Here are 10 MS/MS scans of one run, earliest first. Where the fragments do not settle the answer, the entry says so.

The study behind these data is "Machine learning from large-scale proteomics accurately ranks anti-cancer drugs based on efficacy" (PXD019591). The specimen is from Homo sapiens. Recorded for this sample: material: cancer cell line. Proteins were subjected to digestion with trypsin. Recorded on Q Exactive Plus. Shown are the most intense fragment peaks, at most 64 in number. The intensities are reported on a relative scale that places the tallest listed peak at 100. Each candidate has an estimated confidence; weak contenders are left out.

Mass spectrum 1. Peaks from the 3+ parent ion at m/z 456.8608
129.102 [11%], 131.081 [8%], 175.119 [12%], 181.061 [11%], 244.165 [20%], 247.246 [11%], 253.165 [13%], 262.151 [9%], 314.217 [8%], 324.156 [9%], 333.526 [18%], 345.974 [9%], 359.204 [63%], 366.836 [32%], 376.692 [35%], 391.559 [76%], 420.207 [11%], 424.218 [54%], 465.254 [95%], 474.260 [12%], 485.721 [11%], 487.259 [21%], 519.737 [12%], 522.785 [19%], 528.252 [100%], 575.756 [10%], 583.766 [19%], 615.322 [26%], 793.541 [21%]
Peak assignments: y1 +R at 175.119; y2 +S at 262.151; y3 +P at 359.204; y4 +Q at 487.259; y5 +Q at 615.322; y6²⁺ +H at 376.692; y7²⁺ +S at 420.207; y9-H3PO4²⁺ at 528.252
Peptide call: SQS[Phospho]FSHQQPSR
Probability: 0.90
Other contenders: SQSFS[Phospho]HQQPSR (0.05)
The doubt is over which residue is modified.
Formula: C53H82N19O22P; Residues the ladder does not order: S1-F4

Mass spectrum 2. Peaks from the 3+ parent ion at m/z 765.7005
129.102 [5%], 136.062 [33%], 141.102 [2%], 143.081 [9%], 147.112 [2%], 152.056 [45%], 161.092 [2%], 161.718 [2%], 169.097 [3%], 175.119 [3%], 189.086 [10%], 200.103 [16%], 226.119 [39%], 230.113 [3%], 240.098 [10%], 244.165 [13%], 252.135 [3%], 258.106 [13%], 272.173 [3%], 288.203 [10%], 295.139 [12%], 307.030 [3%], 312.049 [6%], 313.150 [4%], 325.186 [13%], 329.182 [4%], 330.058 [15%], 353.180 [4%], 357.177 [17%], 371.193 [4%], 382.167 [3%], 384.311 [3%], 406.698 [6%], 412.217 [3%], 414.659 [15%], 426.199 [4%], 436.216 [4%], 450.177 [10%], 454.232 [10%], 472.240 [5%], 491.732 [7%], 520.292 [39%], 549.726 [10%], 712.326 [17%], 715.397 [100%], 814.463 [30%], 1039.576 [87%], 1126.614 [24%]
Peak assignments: y1 +K at 147.112; y2 +P at 244.165; y7 at 715.397; y8 +V at 814.463; y10 +PQ at 1039.576; y10²⁺ at 520.292; y11 +S at 1126.614; b2 +ST at 189.086; y1-H2O at 129.102; b3-H3PO4 at 258.106; b4-H3PO4 at 357.177; a2 at 161.092; int(PA-CO) at 141.102; int(AA) at 143.081; int(PA) at 169.097; int(QA) at 200.103; int(PQ) at 226.119; int(AAS) at 230.113; int(SPQ-H2O) at 295.139; int(SPQ) at 313.150; int(PQV) at 325.186; int(PATT) at 371.193; int(SPQV) at 412.217; int(PATTT) at 472.240
Peptide call: STS[Phospho]VSSQAAQAASPQVPATTTPK
Probability: 0.40
Other contenders: STSVSS[Phospho]QAAQAASPQVPATTTPK (0.20); STSVS[Phospho]SQAAQAASPQVPATTTPK (0.15); S[Phospho]TSVSSQAAQAASPQVPATTTPK (0.05)
The doubt is over which residue is modified.

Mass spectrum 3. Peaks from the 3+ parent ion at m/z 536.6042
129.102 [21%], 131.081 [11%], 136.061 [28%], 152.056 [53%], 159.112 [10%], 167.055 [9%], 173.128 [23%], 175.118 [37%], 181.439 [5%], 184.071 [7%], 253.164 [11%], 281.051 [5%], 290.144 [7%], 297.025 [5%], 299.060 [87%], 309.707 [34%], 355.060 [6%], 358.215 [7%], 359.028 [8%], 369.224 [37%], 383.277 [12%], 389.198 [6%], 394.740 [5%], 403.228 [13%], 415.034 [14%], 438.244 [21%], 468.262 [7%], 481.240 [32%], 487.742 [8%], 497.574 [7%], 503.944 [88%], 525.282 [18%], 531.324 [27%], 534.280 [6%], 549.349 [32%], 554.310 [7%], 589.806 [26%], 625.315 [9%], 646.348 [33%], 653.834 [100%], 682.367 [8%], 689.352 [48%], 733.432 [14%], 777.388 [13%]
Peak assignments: y1 +R at 175.118; y2 +D at 290.144; y3 +I at 403.228; y4 +K at 531.324; y5 +D at 646.348; y6 +M at 777.388; y6²⁺ at 389.198; y8²⁺ +PS at 481.240; b3 +LRL at 383.277; b2-NH3 at 253.164; b5-H3PO4 at 549.349; b7-H3PO4 at 733.432; precursor-H3PO4³⁺ at 503.944
Peptide call: LRLPS[Phospho]PSMDKIDR
Probability: 0.98
Formula: C65H115N20O23PS; Residues the ladder does not order: L1-L3, P4-S5, P6-S7

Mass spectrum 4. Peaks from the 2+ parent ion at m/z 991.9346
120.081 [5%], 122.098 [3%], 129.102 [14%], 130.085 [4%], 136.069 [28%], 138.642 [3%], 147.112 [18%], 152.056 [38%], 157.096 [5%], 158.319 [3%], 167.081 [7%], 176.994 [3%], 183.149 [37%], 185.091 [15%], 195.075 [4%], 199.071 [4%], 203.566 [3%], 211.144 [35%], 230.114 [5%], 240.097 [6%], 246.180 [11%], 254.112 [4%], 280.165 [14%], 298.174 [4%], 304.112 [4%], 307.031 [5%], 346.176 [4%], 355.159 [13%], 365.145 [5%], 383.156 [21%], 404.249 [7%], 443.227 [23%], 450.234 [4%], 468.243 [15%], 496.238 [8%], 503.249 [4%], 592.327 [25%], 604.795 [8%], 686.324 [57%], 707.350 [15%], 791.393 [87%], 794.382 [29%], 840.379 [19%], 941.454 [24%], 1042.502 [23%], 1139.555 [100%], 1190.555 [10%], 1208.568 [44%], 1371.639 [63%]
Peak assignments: y1 +K at 147.112; y2 +V at 246.180; y4 +SA at 404.249; y6 +ST at 592.327; y7 +D at 707.350; y8 +S at 794.382; y9 +F at 941.454; y10 +T at 1042.502; y11 +P at 1139.555; y15²⁺ at 840.379; b3 +ESS at 304.112; y1-H2O at 129.102; y1-NH3 at 130.085; y12-H3PO4 at 1208.568; y12-H3PO4²⁺ at 604.795; y13-H3PO4 at 1371.639; y13-H3PO4²⁺ at 686.324; y15-H3PO4²⁺ at 791.393; b2-H2O at 199.071; b4-H2O at 383.156; b5-H2O at 496.238; int(SP-CO) at 157.096; int(SP-H2O) at 167.081; int(PL-CO) at 183.149; int(SP) at 185.091; int(PL) at 211.144; int(SPL-H2O) at 280.165; int(SPL) at 298.174; int(PTF) at 346.176; immonium F at 120.081
Peptide call: ESSPLYS[Phospho]PTFSDSTSAVK
Probability: 0.99
Formula: C83H128N19O35P; Residues the ladder does not order: E1-S3, P4-S7, S13-T14, S15-A16

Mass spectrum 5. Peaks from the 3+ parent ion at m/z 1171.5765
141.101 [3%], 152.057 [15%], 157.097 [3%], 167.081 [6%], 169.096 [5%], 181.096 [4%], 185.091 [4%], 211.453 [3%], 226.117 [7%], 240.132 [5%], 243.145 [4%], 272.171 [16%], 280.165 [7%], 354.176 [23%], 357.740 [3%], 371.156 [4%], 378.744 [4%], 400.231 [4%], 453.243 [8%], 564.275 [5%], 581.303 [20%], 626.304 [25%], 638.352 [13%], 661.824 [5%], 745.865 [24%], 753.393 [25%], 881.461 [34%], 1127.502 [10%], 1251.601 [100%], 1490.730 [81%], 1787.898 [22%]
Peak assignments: y2 +PR at 272.171; y3 +Q at 400.231; y6 +PQQ at 753.393; y7 +Q at 881.461; y11 at 1251.601; y11²⁺ at 626.304; y12²⁺ +A at 661.824; y14 +PA at 1490.730; y14²⁺ at 745.865; y17 +PSL at 1787.898; b10-H2O at 1127.502; int(PA-CO) at 141.101; int(PS-CO) at 157.097; int(PS-H2O) at 167.081; int(PA) at 169.096; int(PS) at 185.091; int(PQ) at 226.117; int(PAA) at 240.132; int(PQQ) at 354.176; int(PSAD) at 371.156; int(PQQV) at 453.243; int(PQQVQ) at 581.303; int(PPTTQL) at 638.352
Peptide call: QTPT[Phospho]PPTTQLPQQVQPSLPAAPSADQPQQQPR
Probability: 0.40
Other contenders: QT[Phospho]PTPPTTQLPQQVQPSLPAAPSADQPQQQPR (0.35); QTPTPPTT[Phospho]QLPQQVQPSLPAAPSADQPQQQPR (0.05); QTPTPPT[Phospho]TQLPQQVQPSLPAAPSADQPQQQPR (0.05)
The doubt is over which residue is modified.

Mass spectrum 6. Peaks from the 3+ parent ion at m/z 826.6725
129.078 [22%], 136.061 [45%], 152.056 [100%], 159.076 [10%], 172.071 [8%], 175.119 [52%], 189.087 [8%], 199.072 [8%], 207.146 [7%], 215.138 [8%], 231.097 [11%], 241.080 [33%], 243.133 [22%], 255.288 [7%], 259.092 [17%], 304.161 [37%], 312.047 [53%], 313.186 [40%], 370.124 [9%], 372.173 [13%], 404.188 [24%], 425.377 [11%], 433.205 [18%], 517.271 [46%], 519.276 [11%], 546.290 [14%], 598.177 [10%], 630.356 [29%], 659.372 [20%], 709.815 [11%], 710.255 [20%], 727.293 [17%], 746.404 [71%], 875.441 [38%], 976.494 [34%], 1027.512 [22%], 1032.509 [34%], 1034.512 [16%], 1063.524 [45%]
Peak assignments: y1 +R at 175.119; y2 +E at 304.161; y3 +E at 433.205; y4 +L at 546.290; y5 +L at 659.372; y6 +S at 746.404; y7 +E at 875.441; y8 +T at 976.494; y9 +S at 1063.524; b7-H3PO4 at 727.293; int(LEE) at 372.173
Peptide call: GS[Phospho]DEENLDSETSASTESLLEER
Probability: 0.45
Other contenders: GSDEENLDSETS[Phospho]ASTESLLEER (0.15); GSDEENLDSET[Phospho]SASTESLLEER (0.15); GSDEENLDS[Phospho]ETSASTESLLEER (0.10)
The doubt is over which residue is modified.

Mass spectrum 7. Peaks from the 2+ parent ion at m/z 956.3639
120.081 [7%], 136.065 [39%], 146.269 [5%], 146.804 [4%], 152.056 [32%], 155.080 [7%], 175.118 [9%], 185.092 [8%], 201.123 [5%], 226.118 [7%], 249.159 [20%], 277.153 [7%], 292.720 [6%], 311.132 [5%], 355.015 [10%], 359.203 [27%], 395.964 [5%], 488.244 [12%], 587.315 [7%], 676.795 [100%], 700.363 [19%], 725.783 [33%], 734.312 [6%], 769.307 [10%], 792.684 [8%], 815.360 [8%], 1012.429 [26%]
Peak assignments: y1 +R at 175.118; y3 +PS at 359.203; y4 +E at 488.244; b2 +YL at 277.153; y7-H3PO4 at 815.360; y13-H3PO4²⁺ at 725.783; y14-H3PO4²⁺ at 769.307; a2 at 249.159
Peptide call: YLSPGWGS[Phospho]AS[Phospho]EEEPSR
Probability: 0.55
Other contenders: YLS[Phospho]PGWGSAS[Phospho]EEEPSR (0.30); YLS[Phospho]PGWGS[Phospho]ASEEEPSR (0.05)
The doubt is over which residue is modified.

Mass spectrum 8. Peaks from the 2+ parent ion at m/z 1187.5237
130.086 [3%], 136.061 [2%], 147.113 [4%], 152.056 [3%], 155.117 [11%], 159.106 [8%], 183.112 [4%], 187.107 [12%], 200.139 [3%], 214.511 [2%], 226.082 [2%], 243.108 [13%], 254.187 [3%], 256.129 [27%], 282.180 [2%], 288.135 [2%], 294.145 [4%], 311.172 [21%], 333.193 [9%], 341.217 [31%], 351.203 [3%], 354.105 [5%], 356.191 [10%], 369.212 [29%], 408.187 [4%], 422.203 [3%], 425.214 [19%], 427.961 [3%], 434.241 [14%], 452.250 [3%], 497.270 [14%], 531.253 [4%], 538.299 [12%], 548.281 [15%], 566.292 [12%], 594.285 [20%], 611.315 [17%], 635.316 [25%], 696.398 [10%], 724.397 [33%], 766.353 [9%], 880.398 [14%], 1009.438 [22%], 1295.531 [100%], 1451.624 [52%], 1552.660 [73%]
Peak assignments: y1 +K at 147.113; y2 +W at 333.193; y3 +T at 434.241; y4 +N at 548.281; y5 +S at 635.316; y6 +M at 766.353; y7 +N at 880.398; y8 +E at 1009.438; y11 +GND at 1295.531; y13 +GV at 1451.624; y14 +T at 1552.660; b2 +SV at 187.107; b3 +S[Phospho] at 354.105; y1-NH3 at 130.086; y4-NH3 at 531.253; b3-H3PO4 at 256.129; b4-H3PO4 at 369.212; b5-H3PO4 at 497.270; b6-H3PO4 at 611.315; b7-H3PO4 at 724.397; int(QN) at 243.108; int(TW) at 288.135; int(IQN) at 356.191
Peptide call: SVS[Phospho]IQNITGVGNDENMSNTWK
Probability: 0.98
Formula: C95H153N28O39PS; Residues the ladder does not order: S1-V2, I4-I7, G9-V10, G11-D13

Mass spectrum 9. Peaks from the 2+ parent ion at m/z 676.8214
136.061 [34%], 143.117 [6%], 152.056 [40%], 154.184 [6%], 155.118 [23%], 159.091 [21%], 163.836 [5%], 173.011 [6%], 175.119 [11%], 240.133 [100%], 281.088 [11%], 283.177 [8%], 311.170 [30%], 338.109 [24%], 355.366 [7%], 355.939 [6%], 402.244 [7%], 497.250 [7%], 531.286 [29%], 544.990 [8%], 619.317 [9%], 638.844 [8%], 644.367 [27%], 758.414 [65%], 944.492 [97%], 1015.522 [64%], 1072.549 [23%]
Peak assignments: y1 +R at 175.119; y3 +NL at 402.244; y4 +E at 531.286; y5 +L at 644.367; y6 +N at 758.414; y7 +W at 944.492; y8 +A at 1015.522; y9 +G at 1072.549; b2 +S[Phospho]L at 281.088; b3 +G at 338.109; b3-H3PO4 at 240.133; b4-H3PO4 at 311.170; b5-H3PO4 at 497.250; immonium W at 159.091
Peptide call: S[Phospho]LGAWNLENLR
Probability: 0.99
Formula: C56H90N17O20P; Residues the ladder does not order: S1-L2, N9-L10

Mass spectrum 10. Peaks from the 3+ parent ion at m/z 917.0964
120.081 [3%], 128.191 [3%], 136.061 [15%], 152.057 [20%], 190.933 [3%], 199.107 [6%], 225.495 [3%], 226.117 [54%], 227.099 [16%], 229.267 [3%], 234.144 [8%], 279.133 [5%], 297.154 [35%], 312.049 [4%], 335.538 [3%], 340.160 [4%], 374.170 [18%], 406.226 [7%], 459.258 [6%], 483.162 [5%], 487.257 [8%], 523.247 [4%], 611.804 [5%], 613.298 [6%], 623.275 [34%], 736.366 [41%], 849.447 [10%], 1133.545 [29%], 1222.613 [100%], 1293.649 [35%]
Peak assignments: y2 +SK at 234.144; y4 +TA at 406.226; y6 +GC[Carbamidomethyl] at 623.275; y7 +L at 736.366; y8 +I at 849.447; y11 +PEF at 1222.613; y11²⁺ at 611.804; y12 +A at 1293.649; b2 +TP at 199.107; b11-H3PO4 at 1133.545; int(PQ) at 226.117; int(PQA) at 297.154; int(NPQ) at 340.160; int(PEF) at 374.170; int(PEFI) at 487.257; int(PQAPE) at 523.247; immonium F at 120.081
Peptide call: TPS[Phospho]YSISSTLNPQAPEFILGC[Carbamidomethyl]TASK
Probability: 0.25
Other contenders: TPSYS[Phospho]ISSTLNPQAPEFILGC[Carbamidomethyl]TASK (0.20); TPSYSIS[Phospho]STLNPQAPEFILGC[Carbamidomethyl]TASK (0.15); TPSYSISS[Phospho]TLNPQAPEFILGC[Carbamidomethyl]TASK (0.10)
The doubt is over which residue is modified.